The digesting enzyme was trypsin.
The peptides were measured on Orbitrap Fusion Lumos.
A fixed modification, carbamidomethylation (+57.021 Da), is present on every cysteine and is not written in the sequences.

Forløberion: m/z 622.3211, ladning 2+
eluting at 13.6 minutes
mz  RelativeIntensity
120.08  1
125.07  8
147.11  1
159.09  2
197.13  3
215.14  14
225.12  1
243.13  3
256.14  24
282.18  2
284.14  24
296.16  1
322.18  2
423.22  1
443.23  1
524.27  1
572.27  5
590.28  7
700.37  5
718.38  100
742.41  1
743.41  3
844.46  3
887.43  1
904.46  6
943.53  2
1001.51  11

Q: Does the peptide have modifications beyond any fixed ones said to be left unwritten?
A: No.

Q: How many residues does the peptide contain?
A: It has 10 residues.

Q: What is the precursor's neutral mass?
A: Multiplying (m/z − 1.00728) by 2 gives a neutral mass of 1242.628 Da.

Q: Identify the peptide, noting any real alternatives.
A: ELPWPPTFEK
Assignment confidence: firm, 99%
Other candidates: nothing close

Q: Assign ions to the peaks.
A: imm. F (120.08); y1 (147.11); imm. W (159.09); a2 (215.14); b2-H2O (225.12); b2 (243.13); internal PW-CO (256.14); internal PW (284.14); internal PPT (296.16); b3-H2O (322.18); y3 (423.22); internal PPTF (443.23); y4 (524.27); internal PPTFE (572.27); y6-H2O (700.37); y6 (718.38); y7-NH3 (887.43); y7 (904.46); y8 (1001.51)

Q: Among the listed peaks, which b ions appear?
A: b2.

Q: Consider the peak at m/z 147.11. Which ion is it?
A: m/z 147.11 is identified as y1, representing the last residue (K), charge 1+.